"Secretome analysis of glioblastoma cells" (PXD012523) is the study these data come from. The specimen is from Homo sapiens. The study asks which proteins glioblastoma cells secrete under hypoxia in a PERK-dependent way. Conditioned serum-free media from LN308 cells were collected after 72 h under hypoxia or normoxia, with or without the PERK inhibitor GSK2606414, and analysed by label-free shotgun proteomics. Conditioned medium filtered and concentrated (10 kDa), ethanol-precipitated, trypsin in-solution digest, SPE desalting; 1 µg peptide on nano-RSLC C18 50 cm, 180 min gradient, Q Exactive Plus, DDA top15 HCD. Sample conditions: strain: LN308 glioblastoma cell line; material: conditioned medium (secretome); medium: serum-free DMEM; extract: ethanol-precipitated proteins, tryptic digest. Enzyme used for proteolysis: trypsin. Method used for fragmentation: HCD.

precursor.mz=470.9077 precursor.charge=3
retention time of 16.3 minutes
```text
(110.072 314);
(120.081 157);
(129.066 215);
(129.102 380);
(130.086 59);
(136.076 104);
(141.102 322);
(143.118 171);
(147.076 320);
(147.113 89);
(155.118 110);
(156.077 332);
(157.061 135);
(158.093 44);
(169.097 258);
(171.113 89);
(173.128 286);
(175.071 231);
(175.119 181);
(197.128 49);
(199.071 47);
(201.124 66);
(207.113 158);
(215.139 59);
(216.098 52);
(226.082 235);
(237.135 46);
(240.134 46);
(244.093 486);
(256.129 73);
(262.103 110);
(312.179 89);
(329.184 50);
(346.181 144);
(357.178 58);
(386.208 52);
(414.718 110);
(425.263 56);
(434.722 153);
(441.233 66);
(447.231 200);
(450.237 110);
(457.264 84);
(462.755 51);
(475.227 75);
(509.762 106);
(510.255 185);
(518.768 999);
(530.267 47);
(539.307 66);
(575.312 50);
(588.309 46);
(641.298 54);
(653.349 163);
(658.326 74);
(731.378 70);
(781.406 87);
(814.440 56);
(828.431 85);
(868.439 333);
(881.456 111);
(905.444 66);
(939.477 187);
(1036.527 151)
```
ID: SSSLPASQNNLRH
Assignment confidence: 0.99
Molecular formula: C57H95N21O21
Calculated mass: 1409.7011 Da
Error: +0.1 ppm
Share of listed intensity explained: 60%
Cleavages seen: 11 of 12
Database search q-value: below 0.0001
Protein match: ADP-ribosylation factor-like protein 2-binding protein (ARL2BP, Q9Y2Y0)
Protein positions: 151-163
Peak identities: 110.07 H immonium, 141.10 int. PA-CO, 147.08 a2, 156.08 y1, 157.06 b2-H2O, 169.10 int. PA, 173.13 int. SL-CO, 175.07 b2, 201.12 int. SL, 216.10 int. SQ, 244.09 b3-H2O, 256.13 int. PAS, 262.10 b3, 312.18 y2, 357.18 b4-H2O, 425.26 y3, 434.72 y7^2, 509.76 y9-H2O^2, 510.26 y9-NH3^2, 518.77 y9^2, 539.31 y4, 575.31 y10^2, 653.35 y5, 781.41 y6, 868.44 y7, 939.48 y8, 1036.53 y9